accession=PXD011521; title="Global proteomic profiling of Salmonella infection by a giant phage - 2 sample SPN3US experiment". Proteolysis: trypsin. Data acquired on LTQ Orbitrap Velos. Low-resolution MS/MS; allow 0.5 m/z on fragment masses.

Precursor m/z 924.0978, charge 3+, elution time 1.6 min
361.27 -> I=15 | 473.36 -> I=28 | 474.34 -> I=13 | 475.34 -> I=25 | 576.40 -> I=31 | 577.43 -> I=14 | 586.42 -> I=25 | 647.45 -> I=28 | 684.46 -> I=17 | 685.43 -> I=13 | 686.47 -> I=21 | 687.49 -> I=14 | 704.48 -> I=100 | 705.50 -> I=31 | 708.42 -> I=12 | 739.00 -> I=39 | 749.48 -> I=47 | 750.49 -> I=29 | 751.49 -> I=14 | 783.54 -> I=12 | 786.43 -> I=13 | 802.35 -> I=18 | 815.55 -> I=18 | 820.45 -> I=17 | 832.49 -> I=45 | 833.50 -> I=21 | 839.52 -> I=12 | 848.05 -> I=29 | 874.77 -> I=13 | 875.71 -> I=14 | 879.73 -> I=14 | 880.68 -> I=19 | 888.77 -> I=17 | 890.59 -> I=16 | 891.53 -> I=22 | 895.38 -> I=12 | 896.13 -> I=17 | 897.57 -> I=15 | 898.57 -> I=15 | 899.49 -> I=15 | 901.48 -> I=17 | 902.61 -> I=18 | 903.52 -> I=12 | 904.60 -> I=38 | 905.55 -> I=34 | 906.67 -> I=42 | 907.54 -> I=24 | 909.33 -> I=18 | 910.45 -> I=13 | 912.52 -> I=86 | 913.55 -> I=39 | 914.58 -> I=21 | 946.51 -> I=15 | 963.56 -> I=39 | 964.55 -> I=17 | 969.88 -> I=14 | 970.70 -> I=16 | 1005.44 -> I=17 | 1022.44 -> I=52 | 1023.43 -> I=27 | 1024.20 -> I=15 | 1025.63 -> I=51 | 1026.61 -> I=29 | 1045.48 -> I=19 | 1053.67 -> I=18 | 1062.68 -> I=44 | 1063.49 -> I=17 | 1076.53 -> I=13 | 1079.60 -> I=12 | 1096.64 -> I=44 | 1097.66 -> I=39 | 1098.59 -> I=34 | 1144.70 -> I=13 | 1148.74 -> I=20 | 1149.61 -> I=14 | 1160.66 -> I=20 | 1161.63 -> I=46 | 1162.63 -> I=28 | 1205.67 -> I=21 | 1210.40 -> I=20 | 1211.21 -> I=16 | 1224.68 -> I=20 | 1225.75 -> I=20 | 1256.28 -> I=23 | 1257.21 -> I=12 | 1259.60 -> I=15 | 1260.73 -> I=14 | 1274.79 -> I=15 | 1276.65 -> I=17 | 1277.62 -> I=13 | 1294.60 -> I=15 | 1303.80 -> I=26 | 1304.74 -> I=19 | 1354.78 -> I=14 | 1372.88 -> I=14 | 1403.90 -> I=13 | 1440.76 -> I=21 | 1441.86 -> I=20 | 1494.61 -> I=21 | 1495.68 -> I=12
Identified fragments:
ion	m/z
y3 +TLK	361.27
y4 +N	475.34
y5 +T	576.40
y6 +A	647.45
y7 +G	704.48
y8 +Q	832.49
y9 +M	963.56
y10 +L	1076.53
y11 +E	1205.67
y12 +A	1276.65
y14 2+ +TV	739.00
b7	909.33
b8 +I	1022.44
b12	1294.60
b14 +TV	1494.61
b15 2+ +A	783.54
b16 2+ +E	848.05
b17 2+ +L	904.60
b20 2+ +MQG	1062.68
b22 2+ +AT	1148.74
b24 2+ +NT	1256.28
y7-H2O	686.47
y9-NH3	946.51
b8-NH3	1005.44
b20-H2O 2+	1053.67
b25-H2O 2+	1303.80
y5 iso1	577.43
y7 iso1	705.50
y8 iso1	833.50
y9 iso1	964.55
b8 iso1	1023.43
y12 iso1	1277.62
b14 iso1	1495.68
Leading candidate: WMM(+15.99)DQSNIGSGATVAELMQGATNTLK (55%); alternatively WM(+15.99)MDQSNIGSGATVAELMQGATNTLK (45%)
The site of the modification is ambiguous.